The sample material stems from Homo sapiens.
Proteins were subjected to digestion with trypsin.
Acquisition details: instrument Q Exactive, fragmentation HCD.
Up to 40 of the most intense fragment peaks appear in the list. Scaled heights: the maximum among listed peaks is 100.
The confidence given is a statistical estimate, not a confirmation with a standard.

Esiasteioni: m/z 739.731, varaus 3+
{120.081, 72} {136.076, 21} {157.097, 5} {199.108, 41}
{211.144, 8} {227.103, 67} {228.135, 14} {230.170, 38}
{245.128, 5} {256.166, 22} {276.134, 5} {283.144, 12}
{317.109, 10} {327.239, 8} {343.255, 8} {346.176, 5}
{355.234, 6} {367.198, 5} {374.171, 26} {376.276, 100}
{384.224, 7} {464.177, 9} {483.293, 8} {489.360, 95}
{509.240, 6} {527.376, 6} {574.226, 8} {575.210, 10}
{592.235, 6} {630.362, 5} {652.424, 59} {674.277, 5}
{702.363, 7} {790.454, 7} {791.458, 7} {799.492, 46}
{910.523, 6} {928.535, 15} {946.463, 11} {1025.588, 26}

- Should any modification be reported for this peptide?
  Yes, the peptide has a TMT 6/10/11-plex tag on K17.

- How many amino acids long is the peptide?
  It has 17 residues.

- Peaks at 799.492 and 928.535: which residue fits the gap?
  A difference of 129.043 is observed; it matches glutamate (E), residue mass 129.043.

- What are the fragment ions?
  376.276 y1, 489.360 y2, 652.424 y3, 799.492 y4, 928.535 y5, 1025.588 y6, 157.097 b2, 256.166 b3, 355.234 b4, 483.293 b5, 630.362 b6, 946.463 b9, 910.523 y5-H2O, 327.239 a4, 199.108 int PE-CO, 227.103 int PE, 228.135 int VQ, 245.128 int FP, 276.134 int QF, 317.109 int SND, 374.171 int FPE, 384.224 int GVVQ, 464.177 int FSND, 120.081 F immonium, 136.076 Y immonium, 230.170 tag ion

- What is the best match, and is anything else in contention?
  VGVVQFSNDVFPEFYLK(tmt)
Estimated probability: 0.99

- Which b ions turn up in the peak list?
  b2, b3, b4, b5, b6 and b9.

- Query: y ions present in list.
  y1, y2, y3, y4, y5 and y6.